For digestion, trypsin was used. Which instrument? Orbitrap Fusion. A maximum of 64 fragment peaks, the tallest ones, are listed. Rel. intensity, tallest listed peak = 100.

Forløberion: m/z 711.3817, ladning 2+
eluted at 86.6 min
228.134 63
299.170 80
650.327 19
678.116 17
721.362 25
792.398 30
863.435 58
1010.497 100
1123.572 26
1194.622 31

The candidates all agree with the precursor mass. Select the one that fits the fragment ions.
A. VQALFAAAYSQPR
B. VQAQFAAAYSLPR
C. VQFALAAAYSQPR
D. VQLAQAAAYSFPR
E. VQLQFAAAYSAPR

VQALFAAAYSQPR, option A. Matched b and y ions stand at 8 for A, 4 for B, 6 for C, 3 for D and 2 for E.

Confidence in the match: confident, 99%
Peak identities: 1010.497 is y9, 299.170 is b3, 228.134 is b2, 863.435 is y8, 1194.622 is y11, 792.398 is y7, 721.362 is y6, 650.327 is y5